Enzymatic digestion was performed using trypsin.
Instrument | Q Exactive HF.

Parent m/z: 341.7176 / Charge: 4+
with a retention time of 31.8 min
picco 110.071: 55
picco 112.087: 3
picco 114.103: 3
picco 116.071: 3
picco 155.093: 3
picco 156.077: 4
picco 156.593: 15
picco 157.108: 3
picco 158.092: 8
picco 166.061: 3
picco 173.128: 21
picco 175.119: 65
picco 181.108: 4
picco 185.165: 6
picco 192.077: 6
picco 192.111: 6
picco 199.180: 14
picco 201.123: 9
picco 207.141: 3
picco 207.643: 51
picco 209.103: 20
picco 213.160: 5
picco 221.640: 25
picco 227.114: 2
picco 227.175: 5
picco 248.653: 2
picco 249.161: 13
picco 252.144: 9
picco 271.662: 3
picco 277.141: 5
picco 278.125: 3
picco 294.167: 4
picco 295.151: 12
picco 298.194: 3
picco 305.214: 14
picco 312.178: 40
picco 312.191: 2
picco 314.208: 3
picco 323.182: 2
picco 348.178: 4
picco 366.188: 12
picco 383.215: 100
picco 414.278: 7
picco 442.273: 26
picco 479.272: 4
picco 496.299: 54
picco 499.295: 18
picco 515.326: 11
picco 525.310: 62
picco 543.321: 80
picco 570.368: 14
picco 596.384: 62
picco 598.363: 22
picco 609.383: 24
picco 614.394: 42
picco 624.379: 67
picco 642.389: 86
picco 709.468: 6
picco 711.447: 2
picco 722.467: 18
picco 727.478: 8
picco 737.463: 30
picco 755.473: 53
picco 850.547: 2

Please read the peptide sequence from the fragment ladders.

For the precursor at m/z 341.7176 in charge state 4+, the neutral mass is 1362.841 Da.

y ladder as read from the C-terminus, with water plus a proton (19.018) as the base:
y1 175.119: +156.101 = R
y2 312.178: +137.059 = H
y3 383.215: +71.037 = A
y4 496.299: +113.084 = L/I
y5 609.383: +113.084 = L/I
y6 722.467: +113.084 = L/I
Final y -> MH+: 641.38 = a gap, not read here

Beginning at a proton (1.007), read the b ions from the N-terminus:
b1 442.273: +441.266 = H with the terminal +304.21
b2 543.321: +101.048 = T
b3 642.389: +99.068 = V
b4 755.473: +113.084 = L/I

We match the spectrum to [+304.2071]-HTVLIIAHR, calculated mass 1362.842 Da. Caveat: nothing in these steps tells L from I.

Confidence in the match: near certain
Ion assignments:
y1: 175.12
y2: 312.18
y2^2: 156.59
y3: 383.22
y3^2: 192.11
y4: 496.30
y4^2: 248.65
y5: 609.38
y6: 722.47
b1: 442.27
b1^2: 221.64
b2: 543.32
b3: 642.39
b4: 755.47
y1-H2O: 157.11
y1-NH3: 158.09
y2-H2O: 294.17
y2-NH3: 295.15
y3-NH3: 366.19
y4-NH3: 479.27
b2-H2O: 525.31
b3-H2O: 624.38
b4-H2O: 737.46
b5-H2O: 850.55
a1: 414.28
a2: 515.33
a3: 614.39
a4: 727.48
int(TV-CO): 173.13
int(AH-CO): 181.11
int(VL-CO): 185.17
int(LI-CO): 199.18
int(TV): 201.12
int(AH): 209.10
int(VL): 213.16
int(LI): 227.18
int(TVL): 314.21
immonium H: 110.07
immonium R-NH3: 112.09
cleaved tag: 305.21